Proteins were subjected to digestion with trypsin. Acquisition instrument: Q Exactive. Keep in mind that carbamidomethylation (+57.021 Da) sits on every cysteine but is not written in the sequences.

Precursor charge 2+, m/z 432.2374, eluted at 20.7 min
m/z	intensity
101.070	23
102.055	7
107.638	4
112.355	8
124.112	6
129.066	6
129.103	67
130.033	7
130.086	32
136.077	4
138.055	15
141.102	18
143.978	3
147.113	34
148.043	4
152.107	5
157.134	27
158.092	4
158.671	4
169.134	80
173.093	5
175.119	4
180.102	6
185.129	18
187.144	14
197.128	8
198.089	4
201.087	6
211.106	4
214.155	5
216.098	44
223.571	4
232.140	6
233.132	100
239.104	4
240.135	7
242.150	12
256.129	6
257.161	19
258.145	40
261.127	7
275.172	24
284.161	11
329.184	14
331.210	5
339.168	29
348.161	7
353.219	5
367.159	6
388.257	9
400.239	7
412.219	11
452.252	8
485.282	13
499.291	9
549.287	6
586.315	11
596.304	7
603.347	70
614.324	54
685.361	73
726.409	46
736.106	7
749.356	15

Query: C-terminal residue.
Lysine, symbol K.

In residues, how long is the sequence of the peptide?
Number of residues: 7.

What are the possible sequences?
M[Oxidation]ISQLQK - near certain

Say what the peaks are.
147.113 -> y1 +K | 275.172 -> y2 +Q | 388.257 -> y3 +L | 603.347 -> y5 +SQ | 261.127 -> b2 +M[Oxidation]I | 348.161 -> b3 +S | 129.103 -> y1-H2O | 130.086 -> y1-NH3 | 257.161 -> y2-H2O | 258.145 -> y2-NH3 | 499.291 -> y4-NH3 | 586.315 -> y5-NH3 | 197.128 -> b2-CH4SO | 284.161 -> b3-CH4SO | 412.219 -> b4-CH4SO | 233.132 -> a2 | 400.239 -> precursor-CH4SO^2 | 329.184 -> int(ISQ) | 101.070 -> immonium Q

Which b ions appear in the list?
b2 and b3.